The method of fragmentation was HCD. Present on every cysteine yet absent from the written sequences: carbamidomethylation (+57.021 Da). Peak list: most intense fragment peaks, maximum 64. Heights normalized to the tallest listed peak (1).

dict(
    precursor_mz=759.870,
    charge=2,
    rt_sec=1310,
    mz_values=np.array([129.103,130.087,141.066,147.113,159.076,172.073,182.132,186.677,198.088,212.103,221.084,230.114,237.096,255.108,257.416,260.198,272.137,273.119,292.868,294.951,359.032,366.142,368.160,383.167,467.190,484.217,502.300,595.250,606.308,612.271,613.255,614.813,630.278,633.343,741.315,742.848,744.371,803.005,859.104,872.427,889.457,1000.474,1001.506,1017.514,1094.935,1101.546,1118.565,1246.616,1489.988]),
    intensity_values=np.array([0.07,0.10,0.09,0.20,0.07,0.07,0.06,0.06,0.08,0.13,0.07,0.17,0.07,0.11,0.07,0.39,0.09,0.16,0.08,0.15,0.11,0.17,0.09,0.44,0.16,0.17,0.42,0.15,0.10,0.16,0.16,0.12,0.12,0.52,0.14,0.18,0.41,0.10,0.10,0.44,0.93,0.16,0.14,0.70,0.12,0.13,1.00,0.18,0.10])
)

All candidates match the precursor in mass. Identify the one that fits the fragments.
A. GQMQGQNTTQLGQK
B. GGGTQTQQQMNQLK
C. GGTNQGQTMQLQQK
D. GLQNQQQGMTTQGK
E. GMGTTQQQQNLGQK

B, namely GGGTQTQQQMNQLK.

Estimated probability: 0.99
Peaks accounted for: y_1-H2O (129.103) | y_1-NH3 (130.087) | int(GT-H2O) (141.066) | y_1 (147.113) | int(GT) (159.076) | b_3 (172.073) | int(TQ-H2O) (212.103) | int(TQ) (230.114) | b_4-H2O (255.108) | y_2 (260.198) | b_4 (273.119) | b_5-H2O (383.167) | b_6-H2O (484.217) | y_4 (502.300) | b_7-H2O (612.271) | b_7-NH3 (613.255) | y_10-H2O²⁺ (614.813) | b_7 (630.278) | y_5 (633.343) | b_8-NH3 (741.315) | y_6-NH3 (744.371) | y_7-NH3 (872.427) | y_7 (889.457) | y_8 (1017.514) | y_9-NH3 (1101.546) | y_9 (1118.565) | y_10 (1246.616)